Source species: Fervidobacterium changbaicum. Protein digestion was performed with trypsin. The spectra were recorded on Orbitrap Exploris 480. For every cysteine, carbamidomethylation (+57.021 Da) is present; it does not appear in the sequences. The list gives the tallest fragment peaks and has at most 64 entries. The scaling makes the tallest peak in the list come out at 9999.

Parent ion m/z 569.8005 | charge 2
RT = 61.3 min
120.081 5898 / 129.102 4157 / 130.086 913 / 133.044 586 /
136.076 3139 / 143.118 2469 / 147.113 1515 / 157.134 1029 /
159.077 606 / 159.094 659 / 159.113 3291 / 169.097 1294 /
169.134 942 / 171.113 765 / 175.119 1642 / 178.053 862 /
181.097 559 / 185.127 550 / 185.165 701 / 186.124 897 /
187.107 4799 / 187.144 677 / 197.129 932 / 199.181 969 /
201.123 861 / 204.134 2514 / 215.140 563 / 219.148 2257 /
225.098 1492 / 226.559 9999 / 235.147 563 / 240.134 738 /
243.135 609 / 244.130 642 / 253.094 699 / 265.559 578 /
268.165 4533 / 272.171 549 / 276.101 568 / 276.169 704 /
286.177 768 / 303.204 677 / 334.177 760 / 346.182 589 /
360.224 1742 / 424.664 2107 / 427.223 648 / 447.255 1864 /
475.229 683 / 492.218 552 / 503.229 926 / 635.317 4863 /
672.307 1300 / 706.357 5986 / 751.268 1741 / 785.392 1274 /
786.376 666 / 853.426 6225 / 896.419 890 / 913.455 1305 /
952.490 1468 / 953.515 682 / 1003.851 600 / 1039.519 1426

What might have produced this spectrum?
VSVFAGMSGVGK
Probability: 99%

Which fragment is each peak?
y1 (147.113), y2 (204.134), y3 (303.204), y4 (360.224), y5 (447.255), y7 (635.317), y8 (706.357), y9 (853.426), y9++ (427.223), y10 (952.490), y11 (1039.519), b2 (187.107), b3 (286.177), y1-H2O (129.102), y1-NH3 (130.086), y2-H2O (186.124), b2-H2O (169.097), b3-H2O (268.165), a2 (159.113), SGV internal (244.130), GMS internal (276.101), SVF internal (334.177), imm(F) (120.081)

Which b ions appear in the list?
b2 and b3.

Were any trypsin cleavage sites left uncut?
No site was missed.

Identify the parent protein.
Small ribosomal subunit biogenesis GTPase RsgA (rsgA, A0ABX5QT03), residues 163 to 174.